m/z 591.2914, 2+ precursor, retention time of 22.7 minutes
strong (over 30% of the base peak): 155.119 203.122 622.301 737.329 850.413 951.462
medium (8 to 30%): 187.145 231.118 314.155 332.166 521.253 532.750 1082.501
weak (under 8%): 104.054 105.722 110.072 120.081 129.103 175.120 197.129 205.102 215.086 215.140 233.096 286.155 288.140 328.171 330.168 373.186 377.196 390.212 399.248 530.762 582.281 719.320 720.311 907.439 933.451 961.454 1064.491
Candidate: VMTLDTMSQR
Confidence in the match: 99%
Precursor mass error: +8.6 ppm; Intensity explained: 87%; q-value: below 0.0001; Protein match: Lipoprotein (C3Y92_02590, A0A4P6HIH3); Neutral mass: 1180.568 Da; Residues the ladder does not order: S8-Q9
Annotated peaks: [(104.054, "M immonium"), (175.120, "y1"), (187.145, "int(TL-CO)"), (197.129, "int(TL-H2O)"), (203.122, "a2"), (205.102, "int(MT-CO)"), (215.086, "int(MT-H2O)"), (215.140, "int(TL)"), (231.118, "b2"), (233.096, "int(MT)"), (286.155, "y2-NH3"), (314.155, "b3-H2O"), (330.168, "int(TLD)"), (332.166, "b3"), (373.186, "y3-NH3"), (390.212, "y3"), (521.253, "y4"), (532.750, "y9-H2O 2+"), (582.281, "parent-H2O 2+"), (622.301, "y5"), (719.320, "y6-H2O"), (737.329, "y6"), (850.413, "y7"), (933.451, "y8-H2O"), (951.462, "y8"), (1064.491, "y9-H2O"), (1082.501, "y9")]

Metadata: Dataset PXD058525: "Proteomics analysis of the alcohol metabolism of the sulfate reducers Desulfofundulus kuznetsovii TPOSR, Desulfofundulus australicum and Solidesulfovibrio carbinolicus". Sample details: material: cells; genotype: wild type; treatment: electron donor: methanol; dose: 20 mM; medium: sulfate basal medium with cobalt and vitamin B12; time: mid-exponential phase. Enzyme used for proteolysis: trypsin. Data were collected with HCD fragmentation on Orbitrap Exploris 480.